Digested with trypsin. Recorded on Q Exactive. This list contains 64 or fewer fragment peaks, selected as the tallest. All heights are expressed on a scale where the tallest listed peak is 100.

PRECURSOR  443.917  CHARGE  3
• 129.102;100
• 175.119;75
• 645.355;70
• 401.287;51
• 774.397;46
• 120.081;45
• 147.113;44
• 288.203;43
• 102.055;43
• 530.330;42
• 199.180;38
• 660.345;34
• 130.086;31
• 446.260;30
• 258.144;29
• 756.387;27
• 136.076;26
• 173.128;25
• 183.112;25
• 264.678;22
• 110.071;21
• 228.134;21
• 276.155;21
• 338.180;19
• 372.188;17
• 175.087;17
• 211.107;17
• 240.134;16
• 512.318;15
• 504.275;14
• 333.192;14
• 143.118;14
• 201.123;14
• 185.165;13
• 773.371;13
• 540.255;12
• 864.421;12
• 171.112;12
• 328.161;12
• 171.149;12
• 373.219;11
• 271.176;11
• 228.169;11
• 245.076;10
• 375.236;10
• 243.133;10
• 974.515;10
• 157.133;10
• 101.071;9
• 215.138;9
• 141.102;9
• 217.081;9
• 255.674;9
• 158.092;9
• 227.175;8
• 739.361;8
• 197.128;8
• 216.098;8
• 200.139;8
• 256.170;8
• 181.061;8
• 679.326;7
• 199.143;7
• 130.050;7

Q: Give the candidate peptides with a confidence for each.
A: VKQSIEDELIR
Match confidence: firm

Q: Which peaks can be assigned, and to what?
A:
175.119	y1 +R
288.203	y2 +I
401.287	y3 +L
530.330	y4 +E
645.355	y5 +D
774.397	y6 +E
974.515	y8 +SI
228.169	b2 +VK
158.092	y1-NH3
271.176	y2-NH3
512.318	y4-H2O
756.387	y6-H2O
101.071	immonium Q
102.055	immonium E

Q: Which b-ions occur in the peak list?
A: b2.